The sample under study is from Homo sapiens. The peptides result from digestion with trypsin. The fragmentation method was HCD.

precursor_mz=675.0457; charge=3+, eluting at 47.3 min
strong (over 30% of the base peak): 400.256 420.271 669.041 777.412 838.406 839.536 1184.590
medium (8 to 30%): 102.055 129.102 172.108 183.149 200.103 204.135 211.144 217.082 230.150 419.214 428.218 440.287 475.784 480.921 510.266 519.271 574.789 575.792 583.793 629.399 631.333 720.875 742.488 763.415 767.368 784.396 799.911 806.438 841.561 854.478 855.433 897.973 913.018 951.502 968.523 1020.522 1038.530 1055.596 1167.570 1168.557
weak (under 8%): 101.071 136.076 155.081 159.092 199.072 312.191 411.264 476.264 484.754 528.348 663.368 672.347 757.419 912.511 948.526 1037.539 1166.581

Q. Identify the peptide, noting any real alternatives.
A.
* QALDRAEALSEPLTKPVGK: 99%

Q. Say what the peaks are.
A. y2 (204.14), y4 (400.26), y5 (528.35), y6 (629.40), y7 (742.49), y8 (839.54), y8 2+ (420.27), y17 2+ (912.51), b2 (200.10), b4 (428.22), b7 (784.40), b8 (855.43), b9 (968.52), b11 (1184.59), y1-H2O (129.10), y8-H2O 2+ (411.26), y9-H2O 2+ (475.78), b7-NH3 (767.37), b8-NH3 (838.41), b8-H2O 2+ (419.21), b10-H2O (1037.54), b10-NH3 (1038.53), b10-H2O 2+ (519.27), b11-H2O (1166.58), b11-NH3 (1167.57), b11-H2O 2+ (583.79), a1 (101.07), a2 (172.11), precursor-H2O 3+ (669.04), int. PL-CO (183.15), int. SE-H2O (199.07), int. PL (211.14), int. SE (217.08), int. TK (230.15), int. PLT (312.19), int. PLTK (440.29), Imm-E (102.06), y17 2+ iso1 (913.02)